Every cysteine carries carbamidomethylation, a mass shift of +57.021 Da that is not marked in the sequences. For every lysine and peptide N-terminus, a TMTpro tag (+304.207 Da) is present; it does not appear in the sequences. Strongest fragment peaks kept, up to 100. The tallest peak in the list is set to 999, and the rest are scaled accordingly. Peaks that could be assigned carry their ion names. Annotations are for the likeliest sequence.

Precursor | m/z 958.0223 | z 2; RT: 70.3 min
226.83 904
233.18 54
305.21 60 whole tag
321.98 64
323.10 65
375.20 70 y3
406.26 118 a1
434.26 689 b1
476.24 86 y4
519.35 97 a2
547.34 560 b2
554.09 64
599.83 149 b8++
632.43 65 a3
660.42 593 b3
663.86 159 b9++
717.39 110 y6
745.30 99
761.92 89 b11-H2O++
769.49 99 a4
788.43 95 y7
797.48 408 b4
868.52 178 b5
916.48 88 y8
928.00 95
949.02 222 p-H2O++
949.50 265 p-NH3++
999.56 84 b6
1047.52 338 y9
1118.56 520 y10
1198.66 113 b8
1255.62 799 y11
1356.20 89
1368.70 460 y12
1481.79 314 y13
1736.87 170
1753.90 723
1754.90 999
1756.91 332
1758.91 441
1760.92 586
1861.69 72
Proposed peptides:
  EILHAMQAQITAER, secure
PTMs: only the fixed ones
Formula: C76[13C]7H140N22[15N]2O25S
Calculated monoisotopic mass: 1914.0318 Da
Precursor mass error: -0.9 ppm
Share of listed intensity explained: 59%
Bonds covered: 11 of 13
Taxon: Bdellovibrio bacteriovorus
Order taken from the database: A12-R14

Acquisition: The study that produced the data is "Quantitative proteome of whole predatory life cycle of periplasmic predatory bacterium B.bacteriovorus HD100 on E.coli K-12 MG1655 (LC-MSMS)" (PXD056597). The sample originates from Bdellovibrio bacteriovorus HD100. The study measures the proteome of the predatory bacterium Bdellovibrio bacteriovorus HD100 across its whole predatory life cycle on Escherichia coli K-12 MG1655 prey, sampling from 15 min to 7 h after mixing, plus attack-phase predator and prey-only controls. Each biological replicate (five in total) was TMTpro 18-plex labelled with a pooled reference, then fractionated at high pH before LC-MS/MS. Recorded for this sample: strain: HD100 and K-12 MG1655; material: cell pellet; genotype: wild type; medium: Ca/HEPES buffer. Protease: trypsin. Measured on Orbitrap Fusion Lumos.